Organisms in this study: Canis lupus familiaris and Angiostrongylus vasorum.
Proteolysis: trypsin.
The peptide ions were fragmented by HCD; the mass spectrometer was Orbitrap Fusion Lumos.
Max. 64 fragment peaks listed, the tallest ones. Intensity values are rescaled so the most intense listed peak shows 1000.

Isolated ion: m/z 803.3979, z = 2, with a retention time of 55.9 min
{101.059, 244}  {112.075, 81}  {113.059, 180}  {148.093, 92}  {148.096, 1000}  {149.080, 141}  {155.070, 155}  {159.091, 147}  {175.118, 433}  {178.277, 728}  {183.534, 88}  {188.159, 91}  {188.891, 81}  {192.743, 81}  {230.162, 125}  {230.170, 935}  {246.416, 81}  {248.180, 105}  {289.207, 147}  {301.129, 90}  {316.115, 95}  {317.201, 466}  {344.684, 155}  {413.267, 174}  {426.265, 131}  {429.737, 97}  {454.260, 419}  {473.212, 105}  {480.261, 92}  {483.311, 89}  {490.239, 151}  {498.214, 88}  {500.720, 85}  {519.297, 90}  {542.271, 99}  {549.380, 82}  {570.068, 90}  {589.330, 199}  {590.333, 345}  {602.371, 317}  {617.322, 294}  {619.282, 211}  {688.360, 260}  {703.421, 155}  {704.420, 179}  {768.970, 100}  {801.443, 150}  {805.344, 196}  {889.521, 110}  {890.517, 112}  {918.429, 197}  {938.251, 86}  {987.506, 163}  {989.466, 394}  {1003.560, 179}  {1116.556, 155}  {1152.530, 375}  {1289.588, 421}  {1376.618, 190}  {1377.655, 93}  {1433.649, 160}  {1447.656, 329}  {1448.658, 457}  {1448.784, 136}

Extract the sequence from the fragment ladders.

The precursor at m/z 803.3979, charge 2+, has a neutral mass of 1604.781 Da.

y ladder, read from the C-terminal end, beginning with water plus a proton (19.018):
y1 175.118: +156.100 = R
y3 490.239: +315.121 = possibly E + W (order not shown)
y4 619.282: +129.043 = E
y(n) 805.344: +186.062 = possibly W, or A + D, or E + G (order not shown)
y(n) 918.429: +113.085 = L/I
y(n) 989.466: +71.037 = A
y(n) 1152.530: +163.064 = Y
y(n) 1289.588: +137.058 = H
From the final y ion to the whole peptide (MH+): 316.20 = S with the terminal +229.16

Reading from the N-terminal end, the b series starts at a proton (1.007):
b1 317.201: +316.194 = S with the terminal +229.16
b2 454.260: +137.059 = H
b3 617.322: +163.062 = Y
b4 688.360: +71.038 = A
b5 801.443: +113.083 = L/I
b(n) 987.506: +186.063 = possibly W, or A + D, or E + G (order not shown)
b(n) 1116.556: +129.050 = E
Remainder from the last b ion to MH+ minus water: 471.22 = a gap of unknown composition

Partial sequence: (tmt)-SHYAL[186.063]E[315.121]R. Any L could be I.

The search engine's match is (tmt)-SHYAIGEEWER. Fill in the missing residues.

186.063 = GE (calculated 186.064)
315.121 = WE (calculated 315.122)
Whole peptide: calculated 1604.779 Da, measured 1604.781.

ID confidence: 99%
Interpreted peaks:
ion	m/z
imm. W	159.09
y1	175.12
whole tag	230.17
a1	289.21
int GEE	316.12
b1	317.20
a2	426.27
b6(2+)	429.74
b2	454.26
y3-NH3	473.21
y3	490.24
a3	589.33
b3	617.32
y4	619.28
b4	688.36
b5	801.44
y6	805.34
y7	918.43
b7	987.51
y8	989.47
b8	1116.56
y9	1152.53
y10	1289.59